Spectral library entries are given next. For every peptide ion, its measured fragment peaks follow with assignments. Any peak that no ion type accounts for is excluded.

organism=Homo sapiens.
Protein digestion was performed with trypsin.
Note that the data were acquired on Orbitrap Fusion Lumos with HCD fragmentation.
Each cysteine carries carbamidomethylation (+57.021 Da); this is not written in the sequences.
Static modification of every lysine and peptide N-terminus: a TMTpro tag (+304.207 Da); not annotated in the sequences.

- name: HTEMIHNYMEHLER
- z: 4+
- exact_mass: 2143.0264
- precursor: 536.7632
Product m/z | relative abundance % | Annotation
----- | ----- | -----
110.072 | 100 | Imm-H
136.076 | 31 | Imm-Y
175.119 | 30 | y1
221.641 | 23 | b1^2
251.150 | 14 | IH internal
252.109 | 19 | HN internal
263.159 | 20 | b2-H2O^2
272.165 | 13 | b2^2
277.656 | 19 | y4^2
304.162 | 15 | y2
305.215 | 15 | cleaved tag
327.681 | 22 | b3-H2O^2
336.686 | 46 | b3^2
351.854 | 10 | b6^3
389.869 | 20 | b7^3
402.206 | 28 | b4^2
414.279 | 12 | a1
417.246 | 34 | y3
442.275 | 33 | b1
527.278 | 19 | b6^2
554.305 | 47 | y4
584.300 | 22 | b7^2
614.781 | 24 | y9^2
672.365 | 19 | b3
683.348 | 40 | y5
803.405 | 23 | b4
814.388 | 40 | y6
916.489 | 25 | b5
977.451 | 32 | y7
1091.494 | 37 | y8
1228.553 | 9 | y9
Match confidence: very high

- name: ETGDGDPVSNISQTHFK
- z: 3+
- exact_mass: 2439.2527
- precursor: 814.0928
Product m/z | relative abundance % | Annotation
----- | ----- | -----
110.071 | 14 | Imm-H
239.113 | 6 | TH internal
305.214 | 12 | cleaved tag
368.227 | 11 | y3^2
398.203 | 6 | PVSN internal
434.257 | 19 | b1
451.320 | 48 | y1
526.297 | 8 | y6^2
526.798 | 8 | y6^2+i
535.306 | 6 | b2
598.389 | 49 | y2
707.354 | 18 | b4
735.448 | 29 | y3
781.437 | 7 | y11^2
808.423 | 6 | parent-NH3^3
808.757 | 12 | parent-NH3^3+i
836.495 | 22 | y4
879.402 | 100 | b6
1051.585 | 22 | y6
1052.589 | 24 | y6+i
1075.523 | 12 | b8
1076.525 | 13 | b8+i
1276.600 | 10 | b10
1277.601 | 12 | b10+i
Match confidence: very high

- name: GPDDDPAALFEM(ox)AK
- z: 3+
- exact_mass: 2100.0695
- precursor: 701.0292
Product m/z | relative abundance % | Annotation
----- | ----- | -----
120.081 | 15 | Imm-F
169.097 | 6 | PA internal
277.118 | 5 | FE internal
303.201 | 5 | y3-CH4SO^2
305.214 | 9 | cleaved tag
335.200 | 5 | y3^2
362.236 | 6 | b1
451.320 | 53 | y1
522.358 | 38 | y2
574.316 | 6 | b3
605.395 | 15 | y3-CH4SO
669.394 | 20 | y3
689.342 | 13 | b4
734.438 | 16 | y4-CH4SO
786.360 | 5 | b5-H2O
798.436 | 17 | y4
804.371 | 100 | b5
881.506 | 14 | y5-CH4SO
945.505 | 14 | y5
972.461 | 19 | b7
1015.503 | 5 | a8
1043.497 | 41 | b8
1156.582 | 12 | b9
Match confidence: very high